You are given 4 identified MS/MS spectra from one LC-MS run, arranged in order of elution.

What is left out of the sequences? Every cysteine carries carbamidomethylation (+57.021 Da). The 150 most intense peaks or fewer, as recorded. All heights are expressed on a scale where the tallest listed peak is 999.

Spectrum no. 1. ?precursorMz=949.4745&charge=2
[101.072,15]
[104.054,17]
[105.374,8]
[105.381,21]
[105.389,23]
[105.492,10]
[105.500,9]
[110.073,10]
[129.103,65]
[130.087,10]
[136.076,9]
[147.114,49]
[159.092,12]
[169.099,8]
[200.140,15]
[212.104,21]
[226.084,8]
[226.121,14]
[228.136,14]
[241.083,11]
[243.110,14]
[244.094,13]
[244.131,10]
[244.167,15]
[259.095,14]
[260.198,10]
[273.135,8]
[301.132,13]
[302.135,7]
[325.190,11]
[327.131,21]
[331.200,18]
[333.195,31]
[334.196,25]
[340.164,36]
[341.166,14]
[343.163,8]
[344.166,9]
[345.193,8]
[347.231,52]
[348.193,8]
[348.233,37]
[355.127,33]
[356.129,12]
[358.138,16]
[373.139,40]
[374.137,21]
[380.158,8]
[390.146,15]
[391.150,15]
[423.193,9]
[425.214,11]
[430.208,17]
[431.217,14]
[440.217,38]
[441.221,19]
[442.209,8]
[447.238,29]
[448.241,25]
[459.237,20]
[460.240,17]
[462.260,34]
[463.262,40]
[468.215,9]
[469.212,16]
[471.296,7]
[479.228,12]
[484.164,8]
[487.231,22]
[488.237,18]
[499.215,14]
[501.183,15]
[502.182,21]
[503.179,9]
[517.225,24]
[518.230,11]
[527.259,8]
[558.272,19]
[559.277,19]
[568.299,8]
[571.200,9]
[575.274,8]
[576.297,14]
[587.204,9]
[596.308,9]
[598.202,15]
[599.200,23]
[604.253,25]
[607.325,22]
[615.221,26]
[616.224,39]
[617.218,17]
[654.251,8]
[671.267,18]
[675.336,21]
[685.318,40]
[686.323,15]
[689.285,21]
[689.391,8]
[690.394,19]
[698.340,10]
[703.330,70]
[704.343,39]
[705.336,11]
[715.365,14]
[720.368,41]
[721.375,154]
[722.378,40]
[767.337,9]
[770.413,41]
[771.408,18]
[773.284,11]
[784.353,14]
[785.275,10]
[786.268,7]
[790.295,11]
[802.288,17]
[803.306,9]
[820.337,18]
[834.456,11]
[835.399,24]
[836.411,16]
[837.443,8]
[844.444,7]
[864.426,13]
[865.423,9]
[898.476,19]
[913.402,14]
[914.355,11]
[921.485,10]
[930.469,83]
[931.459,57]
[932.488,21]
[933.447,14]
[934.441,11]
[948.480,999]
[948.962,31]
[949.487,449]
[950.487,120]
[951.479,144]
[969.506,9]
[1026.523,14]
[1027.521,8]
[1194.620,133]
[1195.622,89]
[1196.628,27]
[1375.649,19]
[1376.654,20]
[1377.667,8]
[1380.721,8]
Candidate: TGDKDSVPAGAGAPAGVDSPK with an M+1 precursor
Conf.: 99%
Elemental formula: C79H129N23O31; Explained intensity: 17%
Peak identities: 147.114: y1 | 244.167: y2 | 331.200: y3 | 770.413: y8 | 898.476: y10 | 969.506: y11 | 1026.523: y12 | 1194.620: y14 | 1380.721: y16 | 517.225: b5 | 703.330: b7 | 129.103: y1-H2O | 130.087: y1-NH3 | 499.215: b5-H2O | 685.318: b7-H2O | 675.336: a7 | 226.121: internal-PAG | 228.136: internal-AGV | 302.135: internal-DSV | 325.190: internal-VPAG | 343.163: internal-AGVD | 425.214: internal-PAGAGA | 440.217: internal-PAGVD | 441.221: internal-PAGVD isotope | 518.230: b5 isotope | 686.323: b7-H2O isotope | 1027.521: y12 isotope | 1195.622: y14 isotope | 1196.628: y14 2nd isotope

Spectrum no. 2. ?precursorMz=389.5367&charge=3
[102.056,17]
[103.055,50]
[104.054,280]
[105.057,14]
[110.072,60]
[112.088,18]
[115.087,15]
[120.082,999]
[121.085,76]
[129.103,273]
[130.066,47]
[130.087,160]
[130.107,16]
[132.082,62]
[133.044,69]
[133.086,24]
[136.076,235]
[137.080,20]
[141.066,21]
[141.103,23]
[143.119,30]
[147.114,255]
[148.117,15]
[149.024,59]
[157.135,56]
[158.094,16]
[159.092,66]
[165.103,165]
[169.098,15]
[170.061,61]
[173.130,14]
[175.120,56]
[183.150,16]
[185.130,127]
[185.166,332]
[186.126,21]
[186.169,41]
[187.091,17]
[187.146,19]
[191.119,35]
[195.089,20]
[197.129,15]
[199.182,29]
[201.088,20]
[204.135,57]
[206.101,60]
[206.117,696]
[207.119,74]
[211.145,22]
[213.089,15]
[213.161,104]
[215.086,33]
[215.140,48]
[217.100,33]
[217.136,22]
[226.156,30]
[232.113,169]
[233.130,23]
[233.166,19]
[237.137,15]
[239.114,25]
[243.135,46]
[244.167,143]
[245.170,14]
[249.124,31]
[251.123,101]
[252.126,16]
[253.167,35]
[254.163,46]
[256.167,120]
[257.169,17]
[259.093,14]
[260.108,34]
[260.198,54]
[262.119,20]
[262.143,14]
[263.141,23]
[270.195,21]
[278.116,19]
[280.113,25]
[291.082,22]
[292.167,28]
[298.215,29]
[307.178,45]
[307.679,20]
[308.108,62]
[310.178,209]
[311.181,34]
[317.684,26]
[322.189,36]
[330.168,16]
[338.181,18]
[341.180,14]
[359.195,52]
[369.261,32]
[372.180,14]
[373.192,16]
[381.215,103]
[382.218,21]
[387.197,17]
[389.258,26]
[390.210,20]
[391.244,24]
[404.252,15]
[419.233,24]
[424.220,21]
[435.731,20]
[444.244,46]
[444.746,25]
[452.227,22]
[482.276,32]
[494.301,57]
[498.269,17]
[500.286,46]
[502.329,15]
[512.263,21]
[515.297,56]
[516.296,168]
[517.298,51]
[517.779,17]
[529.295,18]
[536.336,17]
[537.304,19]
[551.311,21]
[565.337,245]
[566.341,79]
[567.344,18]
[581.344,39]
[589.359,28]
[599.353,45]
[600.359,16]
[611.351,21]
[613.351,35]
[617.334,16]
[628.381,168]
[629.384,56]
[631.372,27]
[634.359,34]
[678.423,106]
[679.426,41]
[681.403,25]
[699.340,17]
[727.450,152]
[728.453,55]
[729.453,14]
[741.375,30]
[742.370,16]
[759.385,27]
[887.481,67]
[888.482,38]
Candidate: MFCVIRPDK with an M+1 precursor
Conf.: 98%
Elemental formula: C51H84N14O13S2; Explained intensity: 37%
Peak identities: 147.114: y1 | 262.143: y2 | 359.195: y3 | 515.297: y4 | 628.381: y5 | 727.450: y6 | 887.481: y7 | 444.244: y7 2+ | 517.779: y8 2+ | 129.103: y1-H2O | 130.087: y1-NH3 | 341.180: y3-H2O | 498.269: y4-NH3 | 611.351: y5-NH3 | 435.731: y7-NH3 2+ | 251.123: a2 | 369.261: internal-VIR | 373.192: internal-CVI | 482.276: internal-IRPD | 529.295: internal-CVIR | 104.054: M immonium | 112.088: R-NH3 immonium | 120.082: F immonium | 133.044: C(cam) immonium | 105.057: M immonium isotope | 121.085: F immonium isotope | 130.107: y1-H2O isotope | 148.117: y1 isotope | 252.126: a2 isotope | 444.746: y7 2+ isotope | 516.296: y4 isotope | 517.298: y4 2nd isotope | 629.384: y5 isotope | 728.453: y6 isotope | 729.453: y6 2nd isotope | 888.482: y7 isotope

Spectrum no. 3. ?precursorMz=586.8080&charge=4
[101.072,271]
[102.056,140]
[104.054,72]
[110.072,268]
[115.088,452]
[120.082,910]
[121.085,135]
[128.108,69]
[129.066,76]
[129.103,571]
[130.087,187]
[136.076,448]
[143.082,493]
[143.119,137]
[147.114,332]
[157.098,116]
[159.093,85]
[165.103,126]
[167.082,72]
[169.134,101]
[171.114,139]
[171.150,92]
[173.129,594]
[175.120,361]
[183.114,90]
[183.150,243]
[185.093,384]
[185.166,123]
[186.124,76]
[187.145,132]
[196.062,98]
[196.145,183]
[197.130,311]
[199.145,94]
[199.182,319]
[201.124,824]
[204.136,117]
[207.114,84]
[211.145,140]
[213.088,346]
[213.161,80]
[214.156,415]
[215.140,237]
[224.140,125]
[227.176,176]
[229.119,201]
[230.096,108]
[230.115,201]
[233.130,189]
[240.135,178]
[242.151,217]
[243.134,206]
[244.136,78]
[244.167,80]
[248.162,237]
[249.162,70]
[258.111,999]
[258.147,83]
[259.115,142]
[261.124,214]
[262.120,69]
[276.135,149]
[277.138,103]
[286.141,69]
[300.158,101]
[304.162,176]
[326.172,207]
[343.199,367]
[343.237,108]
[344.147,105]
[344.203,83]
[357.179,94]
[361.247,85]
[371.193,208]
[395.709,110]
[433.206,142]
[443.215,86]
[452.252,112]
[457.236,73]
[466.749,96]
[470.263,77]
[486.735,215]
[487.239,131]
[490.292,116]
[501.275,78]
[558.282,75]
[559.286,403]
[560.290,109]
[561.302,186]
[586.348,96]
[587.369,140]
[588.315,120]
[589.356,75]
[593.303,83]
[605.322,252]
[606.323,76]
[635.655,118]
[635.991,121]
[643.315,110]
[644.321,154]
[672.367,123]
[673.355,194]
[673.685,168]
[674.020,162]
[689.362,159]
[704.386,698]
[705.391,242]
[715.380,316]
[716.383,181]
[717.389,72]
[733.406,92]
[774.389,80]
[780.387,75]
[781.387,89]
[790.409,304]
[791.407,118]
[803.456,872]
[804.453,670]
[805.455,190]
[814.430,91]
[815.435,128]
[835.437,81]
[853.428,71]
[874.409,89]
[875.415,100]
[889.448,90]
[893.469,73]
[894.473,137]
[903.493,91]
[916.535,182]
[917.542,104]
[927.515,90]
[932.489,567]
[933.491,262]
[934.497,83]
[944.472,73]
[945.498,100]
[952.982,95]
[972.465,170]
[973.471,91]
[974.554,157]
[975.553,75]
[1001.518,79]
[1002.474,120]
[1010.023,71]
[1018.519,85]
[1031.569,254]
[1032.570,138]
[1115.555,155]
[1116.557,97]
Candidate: DPILQTRPEQFDITQKEER with an M+1 precursor
Conf.: 99%
Elemental formula: C101H163N29O35; Explained intensity: 20%
Peak identities: 175.120: y1 | 304.162: y2 | 433.206: y3 | 561.302: y4 | 689.362: y5 | 790.409: y6 | 395.709: y6 2+ | 903.493: y7 | 452.252: y7 2+ | 1018.519: y8 | 559.286: y13 3+ | 952.982: y15 2+ | 635.655: y15 3+ | 673.355: y16 3+ | 213.088: b2 | 326.172: b3 | 944.472: y15-NH3 2+ | 185.093: a2 | 101.072: Q immonium | 102.056: E immonium | 120.082: F immonium | 121.085: F immonium isotope | 635.991: y15 3+ isotope | 673.685: y16 3+ isotope | 674.020: y16 3+ 2nd isotope | 791.407: y6 isotope

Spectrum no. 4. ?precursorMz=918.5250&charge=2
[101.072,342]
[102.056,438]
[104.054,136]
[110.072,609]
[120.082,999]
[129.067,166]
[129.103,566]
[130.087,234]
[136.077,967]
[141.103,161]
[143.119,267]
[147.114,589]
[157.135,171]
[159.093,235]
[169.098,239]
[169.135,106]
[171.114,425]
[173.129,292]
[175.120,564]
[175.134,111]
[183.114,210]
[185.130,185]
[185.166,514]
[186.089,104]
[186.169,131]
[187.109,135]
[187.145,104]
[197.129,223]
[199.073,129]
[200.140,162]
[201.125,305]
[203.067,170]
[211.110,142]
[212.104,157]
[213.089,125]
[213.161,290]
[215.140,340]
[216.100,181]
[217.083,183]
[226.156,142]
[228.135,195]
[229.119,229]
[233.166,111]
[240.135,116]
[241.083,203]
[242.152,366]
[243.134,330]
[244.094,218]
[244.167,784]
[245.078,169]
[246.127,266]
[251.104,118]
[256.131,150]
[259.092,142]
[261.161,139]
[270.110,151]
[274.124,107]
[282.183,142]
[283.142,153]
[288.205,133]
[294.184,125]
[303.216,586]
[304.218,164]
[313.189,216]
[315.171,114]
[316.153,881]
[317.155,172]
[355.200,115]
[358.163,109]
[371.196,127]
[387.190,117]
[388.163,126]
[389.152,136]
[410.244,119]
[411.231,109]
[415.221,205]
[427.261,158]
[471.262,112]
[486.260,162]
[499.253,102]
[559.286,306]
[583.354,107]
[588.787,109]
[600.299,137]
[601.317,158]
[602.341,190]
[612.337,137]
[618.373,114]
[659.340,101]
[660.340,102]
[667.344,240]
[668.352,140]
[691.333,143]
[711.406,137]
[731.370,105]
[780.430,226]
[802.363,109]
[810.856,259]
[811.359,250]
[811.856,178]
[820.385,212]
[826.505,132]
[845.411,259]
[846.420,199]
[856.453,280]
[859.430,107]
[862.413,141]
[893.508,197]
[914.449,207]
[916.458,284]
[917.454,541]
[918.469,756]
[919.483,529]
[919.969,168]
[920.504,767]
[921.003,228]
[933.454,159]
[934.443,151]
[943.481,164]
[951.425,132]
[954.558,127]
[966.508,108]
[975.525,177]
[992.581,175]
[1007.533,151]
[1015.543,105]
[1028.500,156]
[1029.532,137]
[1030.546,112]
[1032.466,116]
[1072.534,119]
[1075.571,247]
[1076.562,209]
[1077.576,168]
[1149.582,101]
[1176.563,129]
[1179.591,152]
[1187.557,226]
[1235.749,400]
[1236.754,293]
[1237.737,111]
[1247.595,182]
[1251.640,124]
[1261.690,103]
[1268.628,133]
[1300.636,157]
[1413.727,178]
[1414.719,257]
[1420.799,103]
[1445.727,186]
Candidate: SDLVANPAIQGAELLVPK with an M+1 precursor
Conf.: 90%
Elemental formula: C82H139N21O26; Explained intensity: 18%
Peak identities: 147.114: y1 | 244.167: y2 | 826.505: y8 | 954.558: y9 | 1235.749: y12 | 618.373: y12 2+ | 203.067: b2 | 316.153: b3 | 415.221: b4 | 486.260: b5 | 600.299: b6 | 129.103: y1-H2O | 130.087: y1-NH3 | 226.156: y2-H2O | 101.072: Q immonium | 102.056: E immonium | 317.155: b3 isotope | 1236.754: y12 isotope

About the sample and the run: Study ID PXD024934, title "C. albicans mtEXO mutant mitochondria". Sample origin: Candida albicans. Sample conditions: material: isolated mitochondria; extract: FASP trypsin digest. The proteins were cleaved with trypsin. The measurements used LTQ Orbitrap Elite as the mass spectrometer and HCD for fragmentation.